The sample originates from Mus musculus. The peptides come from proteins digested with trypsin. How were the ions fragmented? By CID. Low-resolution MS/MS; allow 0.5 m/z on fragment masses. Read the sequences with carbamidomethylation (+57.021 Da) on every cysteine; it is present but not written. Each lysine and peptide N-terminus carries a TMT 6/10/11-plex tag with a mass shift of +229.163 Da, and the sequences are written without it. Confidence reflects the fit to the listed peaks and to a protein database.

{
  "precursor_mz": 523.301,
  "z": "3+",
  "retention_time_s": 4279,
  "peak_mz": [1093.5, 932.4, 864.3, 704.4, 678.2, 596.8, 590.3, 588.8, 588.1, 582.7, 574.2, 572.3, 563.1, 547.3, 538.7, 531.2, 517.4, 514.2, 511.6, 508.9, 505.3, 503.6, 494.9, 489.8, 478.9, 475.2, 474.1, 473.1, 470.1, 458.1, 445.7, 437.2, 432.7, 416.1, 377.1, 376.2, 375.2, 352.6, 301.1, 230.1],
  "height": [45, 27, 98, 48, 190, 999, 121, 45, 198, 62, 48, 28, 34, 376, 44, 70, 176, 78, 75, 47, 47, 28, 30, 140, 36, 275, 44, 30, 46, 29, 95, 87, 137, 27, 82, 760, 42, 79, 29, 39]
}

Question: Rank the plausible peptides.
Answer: TSIFWNDVK (confidence 99%)

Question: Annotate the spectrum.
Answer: 352.6 -> y4++, 376.2 -> y1+, 377.1 -> y1+ isotope, 432.7 -> b5++, 437.2 -> y5-NH3++ or y5-H2O++, 445.7 -> y5++, 475.2 -> y2+, 489.8 -> b6++, 517.4 -> precursor-H2O+++, 531.2 -> b3+, 547.3 -> b7++, 572.3 -> y3-H2O+, 588.1 -> b8-H2O++ or b8-NH3++, 590.3 -> y3+, 596.8 -> b8++, 678.2 -> b4+, 704.4 -> y4+, 864.3 -> b5+, 1093.5 -> b7+

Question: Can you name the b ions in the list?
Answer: b3, b4, b5, b6, b7 and b8.

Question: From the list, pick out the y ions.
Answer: y1, y2, y3, y4 and y5.